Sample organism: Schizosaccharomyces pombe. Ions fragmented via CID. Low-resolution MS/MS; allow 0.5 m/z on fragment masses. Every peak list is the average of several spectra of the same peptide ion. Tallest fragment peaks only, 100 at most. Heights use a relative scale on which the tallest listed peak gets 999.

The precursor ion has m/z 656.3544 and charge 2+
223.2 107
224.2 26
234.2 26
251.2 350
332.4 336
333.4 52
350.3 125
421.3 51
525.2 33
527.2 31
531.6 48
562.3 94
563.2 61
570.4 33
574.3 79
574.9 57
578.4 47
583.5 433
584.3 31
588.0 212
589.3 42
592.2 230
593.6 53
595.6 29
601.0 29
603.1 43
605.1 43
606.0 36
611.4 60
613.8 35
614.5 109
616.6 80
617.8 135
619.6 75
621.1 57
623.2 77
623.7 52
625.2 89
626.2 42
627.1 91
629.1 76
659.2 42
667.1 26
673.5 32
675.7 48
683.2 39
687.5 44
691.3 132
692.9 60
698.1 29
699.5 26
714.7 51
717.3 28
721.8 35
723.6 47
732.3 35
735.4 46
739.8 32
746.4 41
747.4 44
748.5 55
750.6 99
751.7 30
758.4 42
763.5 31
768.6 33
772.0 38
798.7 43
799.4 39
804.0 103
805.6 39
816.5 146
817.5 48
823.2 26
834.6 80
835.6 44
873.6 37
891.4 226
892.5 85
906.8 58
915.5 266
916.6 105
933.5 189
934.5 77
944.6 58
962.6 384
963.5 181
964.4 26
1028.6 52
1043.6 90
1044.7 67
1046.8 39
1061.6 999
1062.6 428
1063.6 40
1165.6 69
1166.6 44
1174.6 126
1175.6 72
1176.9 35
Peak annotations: 562.3 (y5); 691.3 (y6 +E); 891.4 (y8 +SL); 962.6 (y9 +A); 1061.6 (y10 +V); 1174.6 (y11 +L); 588.0 (y11++); 251.2 (b2 +HL); 350.3 (b3 +V); 421.3 (b4 +A); 750.6 (b7 +SLE); 1165.6 (b11); 583.5 (b11++); 944.6 (y9-H2O); 1043.6 (y10-H2O); 332.4 (b3-H2O); 223.2 (a2); 751.7 (b7 M+1); 892.5 (y8 M+1); 963.5 (y9 M+1); 1062.6 (y10 M+1); 1166.6 (b11 M+1); 1175.6 (y11 M+1)
Matches:
- HLVASLERSGDK (0.99)
Elemental formula: C55H94N18O19
Calculated monoisotopic mass: 1310.6943 Da
From protein: Reticulon-like protein 1 (rtn1, P53694)
Residues the ladder does not order: S5-L6, R8-D11